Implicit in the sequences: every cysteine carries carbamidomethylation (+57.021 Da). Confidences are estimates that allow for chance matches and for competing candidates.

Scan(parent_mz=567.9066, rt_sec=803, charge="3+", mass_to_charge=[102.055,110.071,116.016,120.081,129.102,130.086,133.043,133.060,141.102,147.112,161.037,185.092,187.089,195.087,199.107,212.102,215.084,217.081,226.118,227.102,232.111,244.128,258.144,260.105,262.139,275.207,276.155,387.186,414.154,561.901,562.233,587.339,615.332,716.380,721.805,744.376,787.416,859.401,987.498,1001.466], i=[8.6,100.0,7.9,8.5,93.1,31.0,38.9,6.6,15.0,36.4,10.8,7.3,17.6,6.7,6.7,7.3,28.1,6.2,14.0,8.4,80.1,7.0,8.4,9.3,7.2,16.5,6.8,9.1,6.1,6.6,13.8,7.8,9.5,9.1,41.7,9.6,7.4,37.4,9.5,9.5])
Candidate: CVGSCHGGSTGTHQEK, highly likely
Molecular formula: C65H104N24O26S2 | Calculated mass: 1700.6995 Da | Precursor error: -0.9 ppm | Cleavages seen: 4 of 15 | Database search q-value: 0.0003 | Precursor neutral mass: 1700.698 Da
Annotation:
- 102.055: immonium E
- 110.071: immonium H
- 129.102: y1-H2O
- 130.086: y1-NH3
- 133.043: a1
- 147.112: y1
- 195.087: int(HG)
- 226.118: int(VGS-H2O)
- 232.111: a2
- 244.128: int(VGS)
- 258.144: y2-H2O
- 260.105: b2
- 276.155: y2
- 387.186: y3-NH3
- 561.901: prec-H2O³⁺
- 562.233: prec-NH3³⁺
- 721.805: y14²⁺
- 1001.466: y10

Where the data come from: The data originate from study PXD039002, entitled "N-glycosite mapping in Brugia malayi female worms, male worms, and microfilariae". The sample under study is from Brugia malayi. Worm lysis in SDS/DTT, FASP trypsin digestion, optional Fbs1-GYR N-glycopeptide enrichment, PNGase F deglycosylation in 18O water; nanoLC C18 (Aurora 25 cm) 180 min gradient, Q Exactive, top-10 stepped-energy HCD, technical triplicates. Sample details: material: microfilariae; time: microfilariae; treatment: PNGase F deglycosylation in 18O water; extract: total tryptic peptides (no enrichment). The peptides result from digestion with trypsin. The fragmentation method was HCD, and the measurements were made on Q Exactive.